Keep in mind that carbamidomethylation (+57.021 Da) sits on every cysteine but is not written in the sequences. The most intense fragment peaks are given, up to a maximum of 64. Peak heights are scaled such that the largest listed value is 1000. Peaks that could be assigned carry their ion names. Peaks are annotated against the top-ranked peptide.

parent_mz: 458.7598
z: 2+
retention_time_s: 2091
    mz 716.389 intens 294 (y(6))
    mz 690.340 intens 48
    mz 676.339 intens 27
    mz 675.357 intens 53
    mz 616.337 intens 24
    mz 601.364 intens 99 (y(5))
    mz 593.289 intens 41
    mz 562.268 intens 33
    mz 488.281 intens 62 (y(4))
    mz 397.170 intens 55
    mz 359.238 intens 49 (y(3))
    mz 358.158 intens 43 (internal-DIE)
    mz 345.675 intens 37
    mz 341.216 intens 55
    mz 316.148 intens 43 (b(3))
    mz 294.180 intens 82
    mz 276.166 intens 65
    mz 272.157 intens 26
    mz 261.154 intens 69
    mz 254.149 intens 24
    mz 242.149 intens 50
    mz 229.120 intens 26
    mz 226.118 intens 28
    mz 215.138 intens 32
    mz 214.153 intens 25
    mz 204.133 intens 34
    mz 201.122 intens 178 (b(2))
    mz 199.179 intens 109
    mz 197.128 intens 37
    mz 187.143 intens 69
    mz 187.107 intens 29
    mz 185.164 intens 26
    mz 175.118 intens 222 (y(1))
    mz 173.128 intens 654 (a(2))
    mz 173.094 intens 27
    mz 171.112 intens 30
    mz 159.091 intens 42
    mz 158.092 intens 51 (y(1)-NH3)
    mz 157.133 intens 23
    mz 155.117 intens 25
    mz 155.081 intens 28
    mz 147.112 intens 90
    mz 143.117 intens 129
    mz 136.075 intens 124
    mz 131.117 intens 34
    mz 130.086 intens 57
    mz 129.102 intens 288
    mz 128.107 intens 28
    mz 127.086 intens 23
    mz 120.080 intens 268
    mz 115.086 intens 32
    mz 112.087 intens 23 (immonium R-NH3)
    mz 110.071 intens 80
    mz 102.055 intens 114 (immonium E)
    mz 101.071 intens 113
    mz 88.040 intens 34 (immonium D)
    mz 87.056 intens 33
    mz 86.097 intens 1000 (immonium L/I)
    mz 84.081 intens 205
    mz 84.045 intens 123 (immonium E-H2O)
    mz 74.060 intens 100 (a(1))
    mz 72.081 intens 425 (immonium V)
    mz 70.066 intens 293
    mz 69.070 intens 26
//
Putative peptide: TVDIELAR, probability 98%
Modifications: none
Formula: C39H69N11O14
Theoretical neutral mass: 915.5025 Da
Precursor mass error: +2.7 ppm
Share of listed intensity explained: 53%
Cleavages seen: 5 of 7
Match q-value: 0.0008
Protein's organism: Phaeodactylum tricornutum
Neutral mass: 915.505 Da
Stretches of unproven order: T1-V2, L6-A7

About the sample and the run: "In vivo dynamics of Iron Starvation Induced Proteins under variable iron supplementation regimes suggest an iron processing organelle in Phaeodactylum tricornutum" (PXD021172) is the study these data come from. The sample was obtained from Phaeodactylum tricornutum. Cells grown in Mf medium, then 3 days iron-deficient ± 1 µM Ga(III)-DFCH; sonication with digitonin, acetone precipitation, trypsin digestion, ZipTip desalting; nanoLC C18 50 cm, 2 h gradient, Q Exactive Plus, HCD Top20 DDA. Proteolysis: trypsin. The mass spectrometer used for acquisition was Q Exactive Plus.